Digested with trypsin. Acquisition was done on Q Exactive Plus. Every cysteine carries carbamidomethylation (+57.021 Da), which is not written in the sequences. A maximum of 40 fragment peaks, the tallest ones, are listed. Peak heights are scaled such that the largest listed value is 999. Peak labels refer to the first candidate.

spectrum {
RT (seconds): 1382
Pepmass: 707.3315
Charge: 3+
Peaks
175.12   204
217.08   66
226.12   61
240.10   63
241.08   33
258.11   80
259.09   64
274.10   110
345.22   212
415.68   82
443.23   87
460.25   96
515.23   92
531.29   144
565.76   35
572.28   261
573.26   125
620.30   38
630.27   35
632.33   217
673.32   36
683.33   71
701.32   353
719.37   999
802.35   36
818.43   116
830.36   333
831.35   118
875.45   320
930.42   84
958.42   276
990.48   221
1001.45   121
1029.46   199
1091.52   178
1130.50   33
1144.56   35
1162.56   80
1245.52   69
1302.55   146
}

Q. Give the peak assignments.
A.
719.37: y7
701.32: b6
830.36: b7
875.45: y9
958.42: b8
572.28: b5
990.48: y10
632.33: y6
345.22: y3
175.12: y1
1029.46: b9
1091.52: y11
1302.55: b12
531.29: y5
1001.45: a9
818.43: y8
274.10: internal TDG
460.25: y4
515.23: b9^2
443.23: b4
930.42: a8
415.68: b7^2
258.11: internal EQ
1162.56: y12
1245.52: b11
217.08: internal TD
259.09: internal EE
240.10: internal EQ-H2O
673.32: a6
1144.56: y12-H2O
565.76: b10^2
1130.50: b10
241.08: internal EE-H2O

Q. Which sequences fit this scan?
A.
1. RGQTEEEQATDGVSTADVAR: 0.99

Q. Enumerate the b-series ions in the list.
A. b4, b5, b6, b7, b8, b9, b10, b11 and b12.

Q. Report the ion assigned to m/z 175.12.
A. What appears at m/z 175.12 is y1, namely the last residue (R), charge 1+.

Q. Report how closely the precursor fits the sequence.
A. Calc. m/z 707.3332, error -2.4 ppm.

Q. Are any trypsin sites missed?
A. The chain stayed uncut after R1, which makes 1.